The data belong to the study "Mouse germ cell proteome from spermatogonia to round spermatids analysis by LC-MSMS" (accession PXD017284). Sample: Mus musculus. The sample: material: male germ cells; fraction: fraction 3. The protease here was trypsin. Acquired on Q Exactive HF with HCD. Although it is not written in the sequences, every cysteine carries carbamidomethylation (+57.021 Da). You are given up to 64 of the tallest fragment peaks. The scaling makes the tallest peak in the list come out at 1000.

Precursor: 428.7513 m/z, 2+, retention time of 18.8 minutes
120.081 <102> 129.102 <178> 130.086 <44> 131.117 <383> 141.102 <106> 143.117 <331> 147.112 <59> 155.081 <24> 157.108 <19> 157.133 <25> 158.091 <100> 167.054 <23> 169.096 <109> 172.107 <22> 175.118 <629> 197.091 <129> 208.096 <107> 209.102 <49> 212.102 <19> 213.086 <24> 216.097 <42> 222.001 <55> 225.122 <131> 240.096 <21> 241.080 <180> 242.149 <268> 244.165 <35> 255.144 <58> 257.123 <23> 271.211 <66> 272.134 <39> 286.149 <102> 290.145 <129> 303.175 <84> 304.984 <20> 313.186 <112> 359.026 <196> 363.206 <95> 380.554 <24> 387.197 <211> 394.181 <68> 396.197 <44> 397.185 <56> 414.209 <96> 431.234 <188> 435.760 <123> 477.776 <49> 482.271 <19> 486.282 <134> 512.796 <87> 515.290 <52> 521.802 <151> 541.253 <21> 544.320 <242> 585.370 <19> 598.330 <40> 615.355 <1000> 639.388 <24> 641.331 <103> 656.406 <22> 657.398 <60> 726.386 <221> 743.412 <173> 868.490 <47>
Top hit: LQAIQQR, 99%
Modifications: none
Formula: C36H65N13O11
Share of listed intensity explained: 46%
Cleavages seen: 6 of 6
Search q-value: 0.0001
Protein match: Hypoxia-inducible factor 1-alpha inhibitor (Hif1an, Q8BLR9)
Location: 132-138
Species: Mus musculus
Peak labels:
120.081 <102> [unknown] 129.102 <178> [unknown] 130.086 <44> [unknown] 131.117 <383> [unknown] 141.102 <106> [unknown] 143.117 <331> [unknown] 147.112 <59> [unknown] 155.081 <24> [unknown] 157.108 <19> [y1-H2O] 157.133 <25> [unknown] 158.091 <100> [y1-NH3] 167.054 <23> [unknown] 169.096 <109> [unknown] 172.107 <22> [unknown] 175.118 <629> [y1] 197.091 <129> [unknown] 208.096 <107> [unknown] 209.102 <49> [unknown] 212.102 <19> [unknown] 213.086 <24> [unknown] 216.097 <42> [unknown] 222.001 <55> [unknown] 225.122 <131> [b2-NH3] 240.096 <21> [unknown] 241.080 <180> [unknown] 242.149 <268> [b2] 244.165 <35> [unknown] 255.144 <58> [unknown] 257.123 <23> [int(QQ)] 271.211 <66> [unknown] 272.134 <39> [unknown] 286.149 <102> [y2-NH3] 290.145 <129> [unknown] 303.175 <84> [y2] 304.984 <20> [unknown] 313.186 <112> [b3] 359.026 <196> [unknown] 363.206 <95> [unknown] 380.554 <24> [unknown] 387.197 <211> [unknown] 394.181 <68> [unknown] 396.197 <44> [unknown] 397.185 <56> [unknown] 414.209 <96> [y3-NH3] 431.234 <188> [y3] 435.760 <123> [unknown] 477.776 <49> [unknown] 482.271 <19> [unknown] 486.282 <134> [unknown] 512.796 <87> [unknown] 515.290 <52> [unknown] 521.802 <151> [unknown] 541.253 <21> [unknown] 544.320 <242> [y4] 585.370 <19> [unknown] 598.330 <40> [y5-NH3] 615.355 <1000> [y5] 639.388 <24> [unknown] 641.331 <103> [unknown] 656.406 <22> [unknown] 657.398 <60> [unknown] 726.386 <221> [y6-NH3] 743.412 <173> [y6] 868.490 <47> [unknown]